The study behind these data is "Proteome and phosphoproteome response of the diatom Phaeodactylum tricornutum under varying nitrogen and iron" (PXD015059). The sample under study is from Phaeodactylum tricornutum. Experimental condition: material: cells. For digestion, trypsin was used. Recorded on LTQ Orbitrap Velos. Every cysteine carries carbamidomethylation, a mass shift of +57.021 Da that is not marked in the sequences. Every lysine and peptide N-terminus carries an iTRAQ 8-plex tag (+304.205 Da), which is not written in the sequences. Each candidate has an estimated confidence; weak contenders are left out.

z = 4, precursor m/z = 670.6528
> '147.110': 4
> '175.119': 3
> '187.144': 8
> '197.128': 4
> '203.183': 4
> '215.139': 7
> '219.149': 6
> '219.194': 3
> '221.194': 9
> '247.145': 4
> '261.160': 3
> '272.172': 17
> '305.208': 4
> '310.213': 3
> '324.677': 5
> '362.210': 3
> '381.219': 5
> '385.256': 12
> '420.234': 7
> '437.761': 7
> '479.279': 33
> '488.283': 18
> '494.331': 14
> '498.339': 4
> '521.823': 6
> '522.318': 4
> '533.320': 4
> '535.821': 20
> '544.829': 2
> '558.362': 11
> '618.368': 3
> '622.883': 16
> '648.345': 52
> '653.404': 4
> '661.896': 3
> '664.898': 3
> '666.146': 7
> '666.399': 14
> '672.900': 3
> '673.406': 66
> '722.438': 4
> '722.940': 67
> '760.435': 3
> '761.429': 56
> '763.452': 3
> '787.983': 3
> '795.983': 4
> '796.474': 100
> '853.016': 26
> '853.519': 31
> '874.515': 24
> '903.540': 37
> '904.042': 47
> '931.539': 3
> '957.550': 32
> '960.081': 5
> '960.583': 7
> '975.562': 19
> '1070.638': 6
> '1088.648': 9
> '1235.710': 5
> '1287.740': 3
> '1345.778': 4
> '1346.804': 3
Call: DIDLLTLFVTEQGKILPR (99%)
Mods: only the fixed ones | Elemental formula: C109[13C]14H207N29[15N]2O34 | Theoretical neutral mass: 2678.5832 Da | Error: -0.4 ppm | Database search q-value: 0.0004 | Organism: Phaeodactylum tricornutum
Matched peaks:
> '147.110': 4 ?
> '175.119': 3 y1
> '187.144': 8 internal-LT-CO
> '197.128': 4 internal-LT-H2O
> '203.183': 4 ?
> '215.139': 7 internal-LT
> '219.149': 6 internal-FV-CO
> '219.194': 3 ?
> '221.194': 9 ?
> '247.145': 4 internal-FV
> '261.160': 3 internal-LF
> '272.172': 17 y2
> '305.208': 4 ?
> '310.213': 3 ?
> '324.677': 5 ?
> '362.210': 3 ?
> '381.219': 5 ?
> '385.256': 12 y3
> '420.234': 7 b1
> '437.761': 7 ?
> '479.279': 33 ?
> '488.283': 18 ?
> '494.331': 14 y6²⁺
> '498.339': 4 y4
> '521.823': 6 ?
> '522.318': 4 ?
> '533.320': 4 b2
> '535.821': 20 ?
> '544.829': 2 ?
> '558.362': 11 y7²⁺
> '618.368': 3 ?
> '622.883': 16 y8²⁺
> '648.345': 52 b3
> '653.404': 4 ?
> '661.896': 3 ?
> '664.898': 3 y9-NH3²⁺
> '666.146': 7 prec-H2O⁴⁺
> '666.399': 14 prec-NH3⁴⁺
> '672.900': 3 ?
> '673.406': 66 y9²⁺
> '722.438': 4 ?
> '722.940': 67 y10²⁺
> '760.435': 3 ?
> '761.429': 56 b4
> '763.452': 3 ?
> '787.983': 3 ?
> '795.983': 4 ?
> '796.474': 100 y11²⁺
> '853.016': 26 y12²⁺
> '853.519': 31 y12²⁺ 13C
> '874.515': 24 b5
> '903.540': 37 y13²⁺
> '904.042': 47 y13²⁺ 13C
> '931.539': 3 ?
> '957.550': 32 b6-H2O
> '960.081': 5 y14²⁺
> '960.583': 7 y14²⁺ 13C
> '975.562': 19 b6
> '1070.638': 6 b7-H2O
> '1088.648': 9 b7
> '1235.710': 5 b8
> '1287.740': 3 ?
> '1345.778': 4 ?
> '1346.804': 3 ?